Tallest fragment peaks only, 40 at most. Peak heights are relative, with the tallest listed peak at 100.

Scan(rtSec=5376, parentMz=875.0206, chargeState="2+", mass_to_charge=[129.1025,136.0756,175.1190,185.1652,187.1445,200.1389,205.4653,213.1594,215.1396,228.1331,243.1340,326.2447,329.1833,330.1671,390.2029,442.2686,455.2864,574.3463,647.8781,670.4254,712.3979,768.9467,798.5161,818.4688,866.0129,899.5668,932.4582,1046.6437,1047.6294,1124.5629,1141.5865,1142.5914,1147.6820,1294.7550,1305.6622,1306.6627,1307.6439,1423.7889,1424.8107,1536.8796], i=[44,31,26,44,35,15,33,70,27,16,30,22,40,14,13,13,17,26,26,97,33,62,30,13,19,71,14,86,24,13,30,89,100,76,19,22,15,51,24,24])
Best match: LVLEFTFTKPVLSVR
Match confidence: 0.99
Competing matches: nothing close
Modified residues: none | Theoretical neutral mass: 1748.0236 Da | Mass error: +1.7 ppm | Source protein: WD repeat domain phosphoinositide-interacting protein 4 (WDR45, Q9Y484) | Neutral mass: 1748.027 Da | Order not shown by the fragments: P10-V14
Ions assigned: {"1147.6820": "y10", "670.4254": "y6", "1046.6437": "y9", "1294.7550": "y11", "899.5668": "y8", "213.1594": "b2", "768.9467": "y13²⁺", "1423.7889": "y12", "185.1652": "a2", "712.3979": "y12²⁺", "243.1340": "int(LE)", "798.5161": "y7", "215.1396": "int(LE-CO)", "574.3463": "y10²⁺", "175.1190": "y1", "647.8781": "y11²⁺", "1536.8796": "y13", "326.2447": "b3", "866.0129": "p-H2O²⁺", "455.2864": "b4", "818.4688": "y14²⁺", "390.2029": "int(LEF)"}

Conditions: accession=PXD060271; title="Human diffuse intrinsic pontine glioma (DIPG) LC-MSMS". The sample was taken from Homo sapiens. The study examines how H3.3K27M oncohistones drive CREB5/ID1 expression to sustain stem-like states in diffuse intrinsic pontine glioma (DIPG) cells, and how CREB5 works with the chromatin remodeler BRG1. This dataset is an anti-Flag immunoprecipitation mass spectrometry experiment in DIPG cells, comparing a Flag-tagged bait with an empty vector control. Experimental condition: material: cells; extract: anti-Flag immunoprecipitation. The peptides result from digestion with trypsin. Run on Q Exactive HF, fragmented with HCD.